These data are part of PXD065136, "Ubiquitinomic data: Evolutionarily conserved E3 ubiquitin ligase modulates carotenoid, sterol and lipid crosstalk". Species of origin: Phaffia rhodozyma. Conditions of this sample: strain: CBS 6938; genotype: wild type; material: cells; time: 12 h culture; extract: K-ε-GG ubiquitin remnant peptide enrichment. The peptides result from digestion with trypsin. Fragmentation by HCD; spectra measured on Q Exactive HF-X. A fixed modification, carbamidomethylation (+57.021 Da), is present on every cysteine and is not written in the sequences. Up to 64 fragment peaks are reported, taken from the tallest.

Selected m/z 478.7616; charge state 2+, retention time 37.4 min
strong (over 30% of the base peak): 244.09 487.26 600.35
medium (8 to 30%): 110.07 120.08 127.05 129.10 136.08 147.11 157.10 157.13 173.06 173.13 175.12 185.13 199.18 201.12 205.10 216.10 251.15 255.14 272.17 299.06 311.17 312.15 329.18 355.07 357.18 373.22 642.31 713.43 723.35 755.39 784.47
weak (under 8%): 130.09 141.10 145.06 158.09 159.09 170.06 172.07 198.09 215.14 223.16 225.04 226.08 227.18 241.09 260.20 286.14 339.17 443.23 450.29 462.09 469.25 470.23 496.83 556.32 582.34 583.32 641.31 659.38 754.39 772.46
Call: GDALLNTPR (confident, 99%)
PTMs: none | Calculated monoisotopic mass: 955.5087 Da
Annotation: 600.35 = y5, 487.26 = y4, 244.09 = b3, 713.43 = y6, 157.13 = AL-CO internal, 173.06 = b2, 175.12 = y1, 185.13 = AL internal, 272.17 = y2, 373.22 = y3, 357.18 = b4, 329.18 = a4, 216.10 = a3, 784.47 = y7, 199.18 = LL-CO internal, 255.14 = y2-NH3, 470.23 = y4-NH3, 469.25 = y4-H2O, 145.06 = a2, 339.17 = b4-H2O, 583.32 = y5-NH3, 227.18 = LL internal, 226.08 = b3-H2O, 158.09 = y1-NH3, 582.34 = y5-H2O